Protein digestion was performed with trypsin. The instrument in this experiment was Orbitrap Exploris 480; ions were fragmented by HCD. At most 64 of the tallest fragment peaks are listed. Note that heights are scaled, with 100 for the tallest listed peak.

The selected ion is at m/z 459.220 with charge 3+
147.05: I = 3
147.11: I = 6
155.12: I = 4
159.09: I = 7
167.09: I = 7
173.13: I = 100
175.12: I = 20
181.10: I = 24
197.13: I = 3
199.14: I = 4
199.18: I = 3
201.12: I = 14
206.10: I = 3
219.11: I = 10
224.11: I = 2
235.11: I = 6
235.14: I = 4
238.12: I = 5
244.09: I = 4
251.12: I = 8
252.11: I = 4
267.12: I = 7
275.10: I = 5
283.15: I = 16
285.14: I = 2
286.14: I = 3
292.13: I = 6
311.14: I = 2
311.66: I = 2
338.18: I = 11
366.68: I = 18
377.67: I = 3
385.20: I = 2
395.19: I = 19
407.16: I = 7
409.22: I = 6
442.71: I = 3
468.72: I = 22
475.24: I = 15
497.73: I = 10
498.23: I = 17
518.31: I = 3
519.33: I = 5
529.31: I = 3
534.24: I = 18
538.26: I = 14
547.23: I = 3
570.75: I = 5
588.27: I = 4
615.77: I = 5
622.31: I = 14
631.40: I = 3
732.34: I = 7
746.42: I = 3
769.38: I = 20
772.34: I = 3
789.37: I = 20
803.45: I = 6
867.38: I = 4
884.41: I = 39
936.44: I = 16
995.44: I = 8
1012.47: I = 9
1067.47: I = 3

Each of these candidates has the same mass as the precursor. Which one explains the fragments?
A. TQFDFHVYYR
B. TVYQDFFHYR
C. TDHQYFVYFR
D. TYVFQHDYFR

Result: B, TVYQDFFHYR.

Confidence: 0.99
Fragment ions: {"a2": 173.13, "y6": 884.41, "y1": 175.12, "y5": 769.38, "y7-NH3^2": 498.23, "y3": 475.24, "b2": 201.12, "y4": 622.31, "y2": 338.18, "y7-H2O^2": 497.73, "y7": 1012.47, "y7-NH3": 995.44, "internal-YQD": 407.16, "internal-YQ": 292.13, "y3^2": 238.12, "internal-QD": 244.09, "y8^2": 588.27, "y6-NH3": 867.38, "y6^2": 442.71, "internal-DFFH": 547.23, "y4^2": 311.66, "y5^2": 385.20, "internal-FH": 285.14}